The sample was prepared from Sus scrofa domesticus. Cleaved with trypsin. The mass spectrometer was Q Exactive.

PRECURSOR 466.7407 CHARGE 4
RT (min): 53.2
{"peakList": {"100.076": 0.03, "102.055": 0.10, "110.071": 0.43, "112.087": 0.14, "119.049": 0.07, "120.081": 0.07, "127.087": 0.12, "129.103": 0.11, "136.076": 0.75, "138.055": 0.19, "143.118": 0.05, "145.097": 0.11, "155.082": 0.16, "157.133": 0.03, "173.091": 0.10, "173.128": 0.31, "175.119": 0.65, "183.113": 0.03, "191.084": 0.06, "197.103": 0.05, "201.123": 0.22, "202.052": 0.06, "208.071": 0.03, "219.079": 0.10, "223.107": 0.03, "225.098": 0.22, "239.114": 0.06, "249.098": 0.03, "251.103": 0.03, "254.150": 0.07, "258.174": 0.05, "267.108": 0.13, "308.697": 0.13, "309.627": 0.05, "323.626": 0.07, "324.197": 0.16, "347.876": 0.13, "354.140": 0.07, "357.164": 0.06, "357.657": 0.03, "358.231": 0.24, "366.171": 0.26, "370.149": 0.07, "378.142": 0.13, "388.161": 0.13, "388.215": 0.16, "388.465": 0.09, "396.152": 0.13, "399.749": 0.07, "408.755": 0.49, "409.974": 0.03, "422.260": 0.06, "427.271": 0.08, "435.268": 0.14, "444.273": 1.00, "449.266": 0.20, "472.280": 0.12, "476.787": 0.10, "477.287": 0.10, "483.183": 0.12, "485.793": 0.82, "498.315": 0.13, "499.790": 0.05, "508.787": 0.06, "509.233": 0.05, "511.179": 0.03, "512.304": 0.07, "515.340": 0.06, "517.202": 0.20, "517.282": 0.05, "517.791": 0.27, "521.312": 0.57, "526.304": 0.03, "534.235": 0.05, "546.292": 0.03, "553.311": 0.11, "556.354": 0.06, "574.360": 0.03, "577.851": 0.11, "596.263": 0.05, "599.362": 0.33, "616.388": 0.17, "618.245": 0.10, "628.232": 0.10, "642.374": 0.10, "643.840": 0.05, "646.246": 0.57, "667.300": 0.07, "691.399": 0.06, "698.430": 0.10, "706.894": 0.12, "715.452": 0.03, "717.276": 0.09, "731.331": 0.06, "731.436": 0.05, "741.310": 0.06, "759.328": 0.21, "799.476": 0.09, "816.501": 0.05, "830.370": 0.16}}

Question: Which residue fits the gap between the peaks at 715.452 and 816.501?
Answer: It works out to 101.049, which fits threonine (T) (residue mass 101.048).

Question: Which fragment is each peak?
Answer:
102.06  E immonium
110.07  H immonium
112.09  R-NH3 immonium
136.08  Y immonium
145.10  internal AT-CO
155.08  internal AT-H2O
173.09  internal AT
173.13  internal TV-CO
175.12  y1
183.11  internal TV-H2O
191.08  internal AM(ox)-CO
197.10  internal SH-CO
201.12  internal TV
219.08  internal AM(ox)
223.11  a2
225.10  internal SH
239.11  internal HE-CO
249.10  internal HE-H2O
251.10  b2
258.17  y4(2+)
267.11  internal HE
308.70  y5(2+)
323.63  b5(2+)
354.14  internal SHE
358.23  y6(2+)
370.15  b3-H2O
378.14  internal HEE-H2O
388.16  b3
396.15  internal HEE
399.75  y7-H2O(2+)
408.76  y7(2+)
435.27  y8-H2O(2+)
444.27  y8(2+)
483.18  internal SHEE
485.79  y9-CH4SO(2+)
498.32  y4-NH3
508.79  y9-H2O(2+)
509.23  internal HEEI
515.34  y4
517.20  b4
517.79  y9(2+)
521.31  y10-CH4SO(2+)
553.31  y10(2+)
599.36  y5-NH3
616.39  y5
628.23  b5-H2O
646.25  b5
698.43  y6-NH3
715.45  y6
731.33  a6
759.33  b6
799.48  y7-NH3
816.50  y7
830.37  b7

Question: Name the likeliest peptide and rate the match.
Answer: YSHEEIAM(ox)ATVTALRR
Estimated probability: 0.99
Close rivals: nothing close

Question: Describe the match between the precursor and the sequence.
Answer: Expected m/z 466.7400; deviation +1.5 ppm.

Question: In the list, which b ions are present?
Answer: b2, b3, b4, b5, b6 and b7.

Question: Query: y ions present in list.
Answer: y1, y4, y5, y6, y7, y8, y9 and y10.

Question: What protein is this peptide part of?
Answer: Fructose-bisphosphate aldolase (ALDOA, A0A8D1HN75), residues 416 to 431; the same sequence is also encoded elsewhere (other genes: 3).